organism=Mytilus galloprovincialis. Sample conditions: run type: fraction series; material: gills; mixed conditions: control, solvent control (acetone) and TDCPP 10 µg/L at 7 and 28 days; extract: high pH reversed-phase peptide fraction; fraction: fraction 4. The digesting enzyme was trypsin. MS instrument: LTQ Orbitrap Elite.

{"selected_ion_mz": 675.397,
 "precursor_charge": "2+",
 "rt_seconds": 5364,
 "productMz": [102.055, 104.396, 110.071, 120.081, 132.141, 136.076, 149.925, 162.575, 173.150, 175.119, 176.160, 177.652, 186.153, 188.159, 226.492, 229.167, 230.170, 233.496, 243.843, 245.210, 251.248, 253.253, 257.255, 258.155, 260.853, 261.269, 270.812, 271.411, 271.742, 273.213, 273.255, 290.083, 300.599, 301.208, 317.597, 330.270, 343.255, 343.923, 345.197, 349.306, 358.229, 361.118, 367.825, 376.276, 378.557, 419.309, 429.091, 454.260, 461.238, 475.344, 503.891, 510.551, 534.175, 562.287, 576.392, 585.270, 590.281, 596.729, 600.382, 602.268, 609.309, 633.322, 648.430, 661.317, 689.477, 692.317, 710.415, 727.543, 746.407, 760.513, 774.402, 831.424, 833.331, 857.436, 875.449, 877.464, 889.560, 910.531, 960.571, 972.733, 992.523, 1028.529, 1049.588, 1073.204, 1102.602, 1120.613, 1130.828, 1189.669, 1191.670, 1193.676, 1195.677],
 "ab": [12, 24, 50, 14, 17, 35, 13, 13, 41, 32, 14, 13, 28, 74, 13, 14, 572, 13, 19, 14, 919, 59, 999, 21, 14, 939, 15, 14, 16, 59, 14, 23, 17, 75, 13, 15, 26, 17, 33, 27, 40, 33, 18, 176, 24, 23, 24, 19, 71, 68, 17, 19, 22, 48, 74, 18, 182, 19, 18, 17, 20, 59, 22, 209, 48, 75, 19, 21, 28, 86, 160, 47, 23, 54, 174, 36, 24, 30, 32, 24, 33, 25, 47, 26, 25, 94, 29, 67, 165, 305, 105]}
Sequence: [TMT6plex]-AC[Carbamidomethyl]EALTVK[TMT6plex]
Confidence in the match: 0.99
Modifications: a TMT 6/10/11-plex tag on the N-terminus, carbamidomethylation on C2 and a TMT 6/10/11-plex tag on K8; Chemical formula: C53[13C]8H106N12[15N]2O17S; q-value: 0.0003; From protein: FHA domain-containing protein (MGAL_10B009428, A0A8B6FS94); Residues: 1218-1225
Peak annotations: y1 at 376.276 | y2 at 475.344 | y3 at 576.392 | y4 at 689.477 | y5 at 760.513 | y6 at 889.560 | y7 at 1049.588 | b1 at 301.208 | b2 at 461.238 | b3 at 590.281 | b4 at 661.317 | b5 at 774.402 | b6 at 875.449 | b6-H2O at 857.436 | a1 at 273.213 | a3 at 562.287 | a4 at 633.322 | a5 at 746.407 | internal C[Carbamidomethyl]EA at 361.118 | imm(E) at 102.055 | whole tag at 230.170